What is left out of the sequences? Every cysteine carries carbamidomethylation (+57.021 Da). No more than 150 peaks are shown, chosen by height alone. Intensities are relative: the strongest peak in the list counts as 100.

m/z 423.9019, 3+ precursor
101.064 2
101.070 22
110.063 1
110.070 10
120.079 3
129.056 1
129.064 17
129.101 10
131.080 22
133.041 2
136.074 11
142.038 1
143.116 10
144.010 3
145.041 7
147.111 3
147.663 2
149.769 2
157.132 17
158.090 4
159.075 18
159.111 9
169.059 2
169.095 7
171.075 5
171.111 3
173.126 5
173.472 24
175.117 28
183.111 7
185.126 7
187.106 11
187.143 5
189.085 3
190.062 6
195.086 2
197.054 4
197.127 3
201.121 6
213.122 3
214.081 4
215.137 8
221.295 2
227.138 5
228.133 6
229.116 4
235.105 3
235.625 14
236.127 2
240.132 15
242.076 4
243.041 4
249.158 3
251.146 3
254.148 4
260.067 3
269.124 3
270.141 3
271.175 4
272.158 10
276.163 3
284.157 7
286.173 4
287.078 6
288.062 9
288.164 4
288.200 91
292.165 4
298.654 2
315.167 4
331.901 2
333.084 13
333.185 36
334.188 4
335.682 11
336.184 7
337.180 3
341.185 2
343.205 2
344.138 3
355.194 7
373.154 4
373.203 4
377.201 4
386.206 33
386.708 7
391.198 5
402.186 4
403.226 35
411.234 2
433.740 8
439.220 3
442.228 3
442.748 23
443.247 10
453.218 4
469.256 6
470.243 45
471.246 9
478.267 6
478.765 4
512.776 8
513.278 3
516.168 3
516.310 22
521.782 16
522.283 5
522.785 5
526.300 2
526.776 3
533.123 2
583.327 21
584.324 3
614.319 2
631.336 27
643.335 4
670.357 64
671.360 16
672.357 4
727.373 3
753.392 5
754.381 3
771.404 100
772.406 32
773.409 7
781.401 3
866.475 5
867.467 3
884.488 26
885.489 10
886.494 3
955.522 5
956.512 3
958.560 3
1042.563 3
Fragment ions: 175.117 y(1), 276.163 y(2), 333.185 y(3), 470.243 y(4), 235.625 y(4)^2+, 583.327 y(5), 292.165 y(5)^2+, 670.357 y(6), 335.682 y(6)^2+, 771.404 y(7), 884.488 y(8), 442.748 y(8)^2+, 955.522 y(9), 478.267 y(9)^2+, 1042.563 y(10), 521.782 y(10)^2+, 129.064 b(2), 228.133 b(3), 315.167 b(4), 469.256 b(10)^2+, 158.090 y(1)-17, 453.218 y(4)-17, 753.392 y(7)-18, 754.381 y(7)-17, 377.201 y(7)-18^2+, 866.475 y(8)-18, 867.467 y(8)-17, 433.740 y(8)-18^2+, 512.776 y(10)-18^2+, 101.070 a(2), 131.080 internal SA-28, 143.116 internal AV-28, 157.132 internal AL-28, 159.075 internal SA, 159.111 internal VS-28, 169.095 internal VS-18, 171.075 internal TS-18, 171.111 internal AV, 173.126 internal SL-28, 183.111 internal SL-18, 185.126 internal AL, 187.106 internal VS, 187.143 internal LT-28, 189.085 internal TS, 195.086 internal HG, 197.127 internal LT-18, 201.121 internal SL, 215.137 internal LT, 251.146 internal LH, 254.148 internal SAL-18, 272.158 internal SAL, 286.173 internal ALT, 373.203 internal SALT, 110.070 immonium H, 236.127 y(4)^2+ iso1, 334.188 y(3) iso1, 336.184 y(6)^2+ iso1, 443.247 y(8)^2+ iso1, 471.246 y(4) iso1, 478.765 y(9)^2+ iso1, 513.278 y(10)-18^2+ iso1, 522.283 y(10)^2+ iso1, 522.785 y(10)^2+ iso2, 671.360 y(6) iso1, 772.406 y(7) iso1, 773.409 y(7) iso2, 885.489 y(8) iso1, 886.494 y(8) iso2
Peptide call: GAVSALTSLHGTR (0.99)
Molecular formula: C53H92N18O18
Calculated mass: 1268.6837 Da
Precursor error: +0.1 ppm
Cleavages seen: 11 of 12
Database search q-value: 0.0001

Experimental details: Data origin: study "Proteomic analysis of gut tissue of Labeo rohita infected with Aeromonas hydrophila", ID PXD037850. The sample comes from Labeo rohita. Conditions of this sample: material: intestine tissue; treatment: vehicle (PBS injection); time: 48 hours post infection. Proteolysis: trypsin. Which instrument and fragmentation? Orbitrap Fusion and HCD.